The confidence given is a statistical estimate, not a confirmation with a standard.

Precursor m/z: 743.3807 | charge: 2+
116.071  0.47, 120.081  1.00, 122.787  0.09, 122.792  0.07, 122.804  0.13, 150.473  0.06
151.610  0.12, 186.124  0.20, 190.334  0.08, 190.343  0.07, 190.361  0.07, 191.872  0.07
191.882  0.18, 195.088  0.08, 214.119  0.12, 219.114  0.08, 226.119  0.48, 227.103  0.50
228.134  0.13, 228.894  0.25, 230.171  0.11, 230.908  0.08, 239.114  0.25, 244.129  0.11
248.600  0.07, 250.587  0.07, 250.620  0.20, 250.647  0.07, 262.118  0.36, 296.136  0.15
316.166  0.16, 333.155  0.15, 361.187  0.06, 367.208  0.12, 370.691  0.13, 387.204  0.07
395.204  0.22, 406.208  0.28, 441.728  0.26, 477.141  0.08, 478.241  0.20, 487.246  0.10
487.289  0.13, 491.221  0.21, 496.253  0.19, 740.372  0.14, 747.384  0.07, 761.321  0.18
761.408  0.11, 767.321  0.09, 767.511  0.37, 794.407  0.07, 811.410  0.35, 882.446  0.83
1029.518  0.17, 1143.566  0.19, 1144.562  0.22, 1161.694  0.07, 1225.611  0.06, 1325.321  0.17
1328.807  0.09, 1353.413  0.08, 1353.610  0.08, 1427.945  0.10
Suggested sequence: THGVTPFAAFNVQP (0.99)
Formula: C69H100N18O19
Calculated mass: 1484.7412 Da
Mass error: +3.8 ppm
Matched intensity: 67%
Bond coverage: 11 of 13
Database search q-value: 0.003
Protein match: Uncharacterized protein (E6L36_05315, A0A508YU59)
Protein positions: 178-191
Species: Lacticaseibacillus rhamnosus
Residues the ladder does not order: T1-H2, P6-F7
Ions assigned:
| m/z | ion |
|---|---|
| 116.07 | y1+ +P |
| 244.13 | y2+ +Q |
| 239.11 | b2+ +TH |
| 296.14 | b3+ +G |
| 395.20 | b4+ +V |
| 496.25 | b5+ +T |
| 740.37 | b7+ +PF |
| 370.69 | b7++ |
| 811.41 | b8+ +A |
| 406.21 | b8++ |
| 882.45 | b9+ +A |
| 441.73 | b9++ |
| 1029.52 | b10+ +F |
| 1143.57 | b11+ +N |
| 226.12 | y2-H2O+ |
| 227.10 | y2-NH3+ |
| 478.24 | b5-H2O+ |
| 1225.61 | b12-NH3+ |
| 367.21 | a4+ |
| 186.12 | int. NV-CO |
| 195.09 | int. HG |
| 214.12 | int. NV |
| 219.11 | int. FA |
| 228.13 | int. VQ |
| 262.12 | int. FN |
| 316.17 | int. PFA |
| 333.16 | int. AFN |
| 361.19 | int. FNV |
| 387.20 | int. PFAA |
| 120.08 | imm. F |
| 1144.56 | b11+ 13C |

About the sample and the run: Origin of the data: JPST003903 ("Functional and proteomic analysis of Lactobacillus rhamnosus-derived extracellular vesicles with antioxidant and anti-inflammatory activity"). organism=Lacticaseibacillus rhamnosus. Enzymatic digestion was performed using trypsin. The fragmentation method was HCD.